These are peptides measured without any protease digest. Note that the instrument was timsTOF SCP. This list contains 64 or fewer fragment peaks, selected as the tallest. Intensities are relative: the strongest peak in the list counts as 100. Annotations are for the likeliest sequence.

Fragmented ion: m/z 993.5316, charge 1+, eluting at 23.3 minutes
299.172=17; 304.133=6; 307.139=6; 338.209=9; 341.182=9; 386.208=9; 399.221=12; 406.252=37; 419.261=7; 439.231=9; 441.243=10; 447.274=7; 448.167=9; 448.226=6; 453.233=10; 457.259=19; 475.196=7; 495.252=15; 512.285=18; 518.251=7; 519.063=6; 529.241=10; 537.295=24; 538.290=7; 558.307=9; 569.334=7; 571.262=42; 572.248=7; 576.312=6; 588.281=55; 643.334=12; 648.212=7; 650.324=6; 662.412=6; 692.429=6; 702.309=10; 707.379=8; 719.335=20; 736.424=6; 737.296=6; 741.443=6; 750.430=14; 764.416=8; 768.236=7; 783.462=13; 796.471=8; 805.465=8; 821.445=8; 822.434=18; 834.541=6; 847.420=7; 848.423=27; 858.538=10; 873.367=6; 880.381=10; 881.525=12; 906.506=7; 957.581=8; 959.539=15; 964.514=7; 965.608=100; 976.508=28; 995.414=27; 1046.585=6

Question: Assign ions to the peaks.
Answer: 386.208 [int. TGLN], 406.252 [y3], 439.231 [b5-H2O], 457.259 [b5], 537.295 [y4], 538.290 [y4+i], 571.262 [b6-NH3], 588.281 [b6], 702.309 [b7-NH3], 719.335 [b7], 764.416 [y6], 821.445 [y7], 847.420 [b8], 976.508 [precursor-NH3]

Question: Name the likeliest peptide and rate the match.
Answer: ATGLNMMKK (99%)

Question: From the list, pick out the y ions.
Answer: y3, y4, y6 and y7.

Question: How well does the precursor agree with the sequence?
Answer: The m/z should be 993.5220 in theory, so the error is +9.7 ppm.